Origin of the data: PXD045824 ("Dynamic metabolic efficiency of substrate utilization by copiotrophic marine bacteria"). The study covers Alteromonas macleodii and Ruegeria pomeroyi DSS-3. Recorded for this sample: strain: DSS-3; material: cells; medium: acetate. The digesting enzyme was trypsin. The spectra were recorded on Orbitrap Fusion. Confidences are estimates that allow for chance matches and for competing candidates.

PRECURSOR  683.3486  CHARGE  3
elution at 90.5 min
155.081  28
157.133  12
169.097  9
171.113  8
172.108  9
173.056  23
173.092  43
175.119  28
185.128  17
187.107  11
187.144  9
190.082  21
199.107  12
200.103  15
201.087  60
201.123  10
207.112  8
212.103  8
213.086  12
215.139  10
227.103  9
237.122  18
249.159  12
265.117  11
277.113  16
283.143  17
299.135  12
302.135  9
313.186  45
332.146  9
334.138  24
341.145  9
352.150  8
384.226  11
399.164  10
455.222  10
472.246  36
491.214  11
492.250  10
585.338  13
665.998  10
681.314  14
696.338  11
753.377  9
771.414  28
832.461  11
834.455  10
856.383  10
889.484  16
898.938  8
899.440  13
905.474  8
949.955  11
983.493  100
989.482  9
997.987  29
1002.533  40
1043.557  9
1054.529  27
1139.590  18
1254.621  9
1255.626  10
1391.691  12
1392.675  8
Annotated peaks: 173.06: y2-17; 190.08: y2; 277.11: y3; 832.46: b8; 889.48: b9; 1043.56: b11
Top hit: KIALSSTMGPGVSVDVASASGN
Confidence in the match: 0.30
Could also be: KIAISSTMGPGVSVDVASASGN [0.30]
Likely co-fragmented peptide: AEISTYAPTYEIHDHPAFTNSPLR [z=4] - 175.12: y1; 201.09: b2; 1002.53: y9; 1139.59: y10; 1254.62: y11; 1391.69: y12